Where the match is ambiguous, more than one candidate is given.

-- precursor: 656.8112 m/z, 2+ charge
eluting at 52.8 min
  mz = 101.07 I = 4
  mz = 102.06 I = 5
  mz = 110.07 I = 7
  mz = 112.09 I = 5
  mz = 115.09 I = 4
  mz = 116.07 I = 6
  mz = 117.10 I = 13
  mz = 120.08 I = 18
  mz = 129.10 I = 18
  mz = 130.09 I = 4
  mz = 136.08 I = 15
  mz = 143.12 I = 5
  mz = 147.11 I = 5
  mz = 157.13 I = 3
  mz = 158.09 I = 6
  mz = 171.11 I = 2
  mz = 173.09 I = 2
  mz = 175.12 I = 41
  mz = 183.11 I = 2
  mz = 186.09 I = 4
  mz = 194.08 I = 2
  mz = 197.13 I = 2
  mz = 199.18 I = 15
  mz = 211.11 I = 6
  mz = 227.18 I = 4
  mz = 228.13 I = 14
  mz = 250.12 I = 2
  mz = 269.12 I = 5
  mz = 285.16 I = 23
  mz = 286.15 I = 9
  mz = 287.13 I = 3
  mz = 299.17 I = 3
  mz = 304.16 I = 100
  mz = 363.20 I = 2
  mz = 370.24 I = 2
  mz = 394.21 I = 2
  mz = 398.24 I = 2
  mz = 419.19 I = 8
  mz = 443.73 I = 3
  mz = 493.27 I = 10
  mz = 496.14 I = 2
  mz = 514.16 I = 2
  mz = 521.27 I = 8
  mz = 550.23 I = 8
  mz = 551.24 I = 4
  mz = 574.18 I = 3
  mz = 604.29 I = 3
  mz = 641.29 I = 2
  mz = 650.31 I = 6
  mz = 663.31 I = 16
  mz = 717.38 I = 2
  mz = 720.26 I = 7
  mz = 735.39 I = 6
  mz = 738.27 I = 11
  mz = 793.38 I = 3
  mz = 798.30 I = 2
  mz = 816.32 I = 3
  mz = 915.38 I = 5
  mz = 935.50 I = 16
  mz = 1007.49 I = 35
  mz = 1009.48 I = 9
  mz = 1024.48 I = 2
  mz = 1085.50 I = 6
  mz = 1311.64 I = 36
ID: VQGLVEIMDER with an aluminium ion in place of three protons (+23.958 Da) (unlocalised) - 90%
Protein match: (R)-2-hydroxyglutaryl-CoA dehydratase subunit alpha (HMPREF9195_01436, A0AA87TGD5)
Location: 402-412
Observed mass: 1311.608 Da
Labelled peaks:
  mz = 101.07 I = 4 annotation = Imm-Q
  mz = 102.06 I = 5 annotation = Imm-E
  mz = 110.07 I = 7 annotation = ?
  mz = 112.09 I = 5 annotation = Imm-R-NH3
  mz = 115.09 I = 4 annotation = ?
  mz = 116.07 I = 6 annotation = ?
  mz = 117.10 I = 13 annotation = ?
  mz = 120.08 I = 18 annotation = ?
  mz = 129.10 I = 18 annotation = ?
  mz = 130.09 I = 4 annotation = ?
  mz = 136.08 I = 15 annotation = ?
  mz = 143.12 I = 5 annotation = GL-CO internal
  mz = 147.11 I = 5 annotation = ?
  mz = 157.13 I = 3 annotation = ?
  mz = 158.09 I = 6 annotation = y1-NH3
  mz = 171.11 I = 2 annotation = GL internal
  mz = 173.09 I = 2 annotation = ?
  mz = 175.12 I = 41 annotation = y1
  mz = 183.11 I = 2 annotation = ?
  mz = 186.09 I = 4 annotation = QG internal
  mz = 194.08 I = 2 annotation = ?
  mz = 197.13 I = 2 annotation = ?
  mz = 199.18 I = 15 annotation = ?
  mz = 211.11 I = 6 annotation = b2-NH3
  mz = 227.18 I = 4 annotation = ?
  mz = 228.13 I = 14 annotation = b2
  mz = 250.12 I = 2 annotation = ?
  mz = 269.12 I = 5 annotation = ?
  mz = 285.16 I = 23 annotation = b3
  mz = 286.15 I = 9 annotation = y2-H2O
  mz = 287.13 I = 3 annotation = y2-NH3
  mz = 299.17 I = 3 annotation = QGL internal
  mz = 304.16 I = 100 annotation = y2
  mz = 363.20 I = 2 annotation = ?
  mz = 370.24 I = 2 annotation = a4
  mz = 394.21 I = 2 annotation = ?
  mz = 398.24 I = 2 annotation = b4
  mz = 419.19 I = 8 annotation = y3
  mz = 443.73 I = 3 annotation = ?
  mz = 493.27 I = 10 annotation = ?
  mz = 496.14 I = 2 annotation = ?
  mz = 514.16 I = 2 annotation = ?
  mz = 521.27 I = 8 annotation = ?
  mz = 550.23 I = 8 annotation = y4
  mz = 551.24 I = 4 annotation = ?
  mz = 574.18 I = 3 annotation = ?
  mz = 604.29 I = 3 annotation = ?
  mz = 641.29 I = 2 annotation = ?
  mz = 650.31 I = 6 annotation = b6
  mz = 663.31 I = 16 annotation = y5
  mz = 717.38 I = 2 annotation = ?
  mz = 720.26 I = 7 annotation = ?
  mz = 735.39 I = 6 annotation = ?
  mz = 738.27 I = 11 annotation = ?
  mz = 793.38 I = 3 annotation = ?
  mz = 798.30 I = 2 annotation = y6-H2O
  mz = 816.32 I = 3 annotation = y6
  mz = 915.38 I = 5 annotation = y7
  mz = 935.50 I = 16 annotation = ?
  mz = 1007.49 I = 35 annotation = ?
  mz = 1009.48 I = 9 annotation = ?
  mz = 1024.48 I = 2 annotation = ?
  mz = 1085.50 I = 6 annotation = y9
  mz = 1311.64 I = 36 annotation = ?

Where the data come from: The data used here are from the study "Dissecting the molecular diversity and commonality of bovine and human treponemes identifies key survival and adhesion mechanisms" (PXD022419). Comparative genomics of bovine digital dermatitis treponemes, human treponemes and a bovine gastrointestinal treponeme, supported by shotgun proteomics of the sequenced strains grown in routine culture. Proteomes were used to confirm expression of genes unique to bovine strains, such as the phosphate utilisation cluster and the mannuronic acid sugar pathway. Recorded for this sample: material: cell pellet. The enzyme used for digestion was trypsin. Spectrometer: Q Exactive.